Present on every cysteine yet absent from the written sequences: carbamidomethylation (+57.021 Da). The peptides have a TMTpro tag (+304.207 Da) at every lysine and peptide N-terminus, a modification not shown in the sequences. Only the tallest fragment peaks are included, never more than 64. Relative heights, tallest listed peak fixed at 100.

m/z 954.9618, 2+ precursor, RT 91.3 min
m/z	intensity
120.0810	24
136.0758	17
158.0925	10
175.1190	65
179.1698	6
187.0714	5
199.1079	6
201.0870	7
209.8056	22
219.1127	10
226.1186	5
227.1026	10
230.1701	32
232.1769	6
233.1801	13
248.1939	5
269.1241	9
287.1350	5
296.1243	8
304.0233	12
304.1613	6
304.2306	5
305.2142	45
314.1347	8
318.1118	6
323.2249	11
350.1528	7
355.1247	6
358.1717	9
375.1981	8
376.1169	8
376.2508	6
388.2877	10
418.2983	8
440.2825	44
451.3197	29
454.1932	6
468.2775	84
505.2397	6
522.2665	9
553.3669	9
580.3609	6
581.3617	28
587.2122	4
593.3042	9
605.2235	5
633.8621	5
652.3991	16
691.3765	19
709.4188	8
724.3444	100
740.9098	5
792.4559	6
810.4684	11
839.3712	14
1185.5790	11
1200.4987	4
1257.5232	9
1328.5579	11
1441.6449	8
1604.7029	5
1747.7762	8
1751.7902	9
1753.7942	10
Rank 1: YIAGTMEDMAFAER, probability 99%
Formula: C77[13C]7H130N18[15N]2O26S2; Explained intensity: 67%; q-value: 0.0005; Neutral mass: 1907.909 Da; Termini: one end was not made by the enzyme; Stretches of unproven order: M6-E7
Peak identities: 120.0810 immonium F, 136.0758 immonium Y, 158.0925 y1-NH3, 175.1190 y1, 201.0870 internal-AE, 219.1127 internal-AF, 287.1350 y2-NH3, 304.1613 y2, 305.2142 tag ion, 318.1118 internal-DMA, 350.1528 internal-MAF, 358.1717 y3-NH3, 375.1981 y3, 376.1169 internal-MED, 440.2825 a1, 468.2775 b1, 505.2397 y4-NH3, 522.2665 y4, 553.3669 a2, 581.3617 b2, 593.3042 y5, 652.3991 b3, 709.4188 b4, 724.3444 y6, 792.4559 b5-H2O, 810.4684 b5, 839.3712 y7, 1185.5790 b8, 1200.4987 y10, 1257.5232 y11, 1328.5579 y12, 1441.6449 y13

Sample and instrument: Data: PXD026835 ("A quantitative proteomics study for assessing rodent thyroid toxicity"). The specimen is from Rattus norvegicus. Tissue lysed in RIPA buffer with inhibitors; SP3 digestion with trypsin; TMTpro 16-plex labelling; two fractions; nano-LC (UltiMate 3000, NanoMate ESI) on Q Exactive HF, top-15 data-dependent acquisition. Conditions of this sample: strain: Wistar (RjHan:WI), male; material: liver; fraction: 2. Protein cleavage by trypsin. Recorded with HCD fragmentation (instrument: Q Exactive HF).